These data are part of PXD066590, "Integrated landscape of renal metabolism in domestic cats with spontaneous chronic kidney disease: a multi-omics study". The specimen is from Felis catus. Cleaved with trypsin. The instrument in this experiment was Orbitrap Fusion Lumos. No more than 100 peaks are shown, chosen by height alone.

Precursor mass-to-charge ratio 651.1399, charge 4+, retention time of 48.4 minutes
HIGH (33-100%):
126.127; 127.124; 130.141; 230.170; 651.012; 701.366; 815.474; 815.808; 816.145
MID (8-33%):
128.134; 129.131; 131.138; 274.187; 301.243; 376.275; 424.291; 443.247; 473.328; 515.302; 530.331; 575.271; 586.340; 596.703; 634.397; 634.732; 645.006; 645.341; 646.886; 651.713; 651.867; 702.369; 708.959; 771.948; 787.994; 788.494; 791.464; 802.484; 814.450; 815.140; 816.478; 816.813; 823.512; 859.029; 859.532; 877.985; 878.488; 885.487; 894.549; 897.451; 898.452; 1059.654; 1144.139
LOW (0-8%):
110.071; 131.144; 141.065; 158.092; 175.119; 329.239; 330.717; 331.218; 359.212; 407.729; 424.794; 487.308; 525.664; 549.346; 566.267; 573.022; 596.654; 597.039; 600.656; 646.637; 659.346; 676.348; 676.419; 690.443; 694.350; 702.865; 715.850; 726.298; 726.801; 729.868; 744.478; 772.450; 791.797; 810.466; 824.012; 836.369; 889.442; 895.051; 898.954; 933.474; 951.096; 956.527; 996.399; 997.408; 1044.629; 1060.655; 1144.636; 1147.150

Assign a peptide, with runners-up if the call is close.
[TMT6plex]-EGVADIAAASAK[TMT6plex]PDNK[TMT6plex]K[TMT6plex]
Confidence: 99%
Competing matches: none

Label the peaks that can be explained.
126.127 [reporter ion], 127.124 [reporter ion], 128.134 [reporter ion], 129.131 [reporter ion], 130.141 [reporter ion], 131.138 [reporter ion], 131.144 [reporter ion], 230.170 [tag ion], 359.212 [b1], 376.275 [y1], 424.291 [y3 2+], 424.794 [y3 2+ isotope], 487.308 [a3], 515.302 [b3], 525.664 [y8 3+], 530.331 [y5 2+], 549.346 [y9 3+], 573.022 [y10 3+], 586.340 [b4], 596.703 [y11 3+], 597.039 [y11 3+ isotope], 634.397 [y12 3+], 634.732 [y12 3+ isotope], 646.637 [p-H2O 4+], 646.886 [p-NH3 4+], 701.366 [b5], 702.369 [b5 isotope], 708.959 [y6 2+], 744.478 [y7 2+], 771.948 [b12 2+], 772.450 [b12 2+ isotope], 787.994 [y8 2+], 788.494 [y8 2+ isotope], 814.450 [b6], 823.512 [y9 2+], 824.012 [y9 2+ isotope], 859.029 [y10 2+], 859.532 [y10 2+ isotope], 877.985 [b14 2+], 878.488 [b14 2+ isotope], 885.487 [b7], 894.549 [y11 2+], 895.051 [y11 2+ isotope], 951.096 [y12 2+], 956.527 [b8], 1059.654 [y5], 1060.655 [y5 isotope]